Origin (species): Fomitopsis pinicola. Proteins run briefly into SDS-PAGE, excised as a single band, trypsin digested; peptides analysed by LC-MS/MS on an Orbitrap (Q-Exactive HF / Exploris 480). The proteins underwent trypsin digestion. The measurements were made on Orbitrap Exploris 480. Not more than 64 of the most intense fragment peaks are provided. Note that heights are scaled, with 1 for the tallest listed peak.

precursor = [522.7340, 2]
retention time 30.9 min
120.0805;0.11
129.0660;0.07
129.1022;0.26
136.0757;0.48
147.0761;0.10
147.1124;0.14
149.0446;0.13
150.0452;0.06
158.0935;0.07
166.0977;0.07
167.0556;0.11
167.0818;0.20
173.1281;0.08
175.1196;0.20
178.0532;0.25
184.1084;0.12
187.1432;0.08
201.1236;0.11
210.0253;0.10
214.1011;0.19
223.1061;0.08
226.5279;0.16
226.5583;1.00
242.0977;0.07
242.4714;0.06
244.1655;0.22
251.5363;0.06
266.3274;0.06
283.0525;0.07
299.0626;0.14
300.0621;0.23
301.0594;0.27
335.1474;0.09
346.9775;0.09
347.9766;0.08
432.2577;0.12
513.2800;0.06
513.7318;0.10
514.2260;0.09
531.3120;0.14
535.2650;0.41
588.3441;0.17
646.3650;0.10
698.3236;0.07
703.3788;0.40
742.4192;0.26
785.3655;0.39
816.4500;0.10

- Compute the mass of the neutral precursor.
  Subtract 1.00728 from the m/z and multiply the result by 2: 1043.453 Da.

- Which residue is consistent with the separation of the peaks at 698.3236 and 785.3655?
  The gap amounts to 87.0419; the matching residue is serine (S) at residue mass 87.0320.

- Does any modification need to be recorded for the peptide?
  Yes. Mods: carbamidomethylation on C7.

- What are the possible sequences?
  - QMSYSLC(cam)R (prob. 99%)

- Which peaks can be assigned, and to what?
  136.0757: imm(Y) | 535.2650: y4 | 785.3655: y6 | 175.1196: y1 | 513.7318: p-18^2 | 514.2260: p-17^2 | 335.1474: y2 | 698.3236: y5 | 242.0977: b2-18 | 158.0935: y1-17

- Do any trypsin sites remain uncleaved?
  Zero missed sites.

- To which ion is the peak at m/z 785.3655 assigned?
  m/z 785.3655 is due to y6, that is, the last 6 residues (SYSLCR), charge 1+.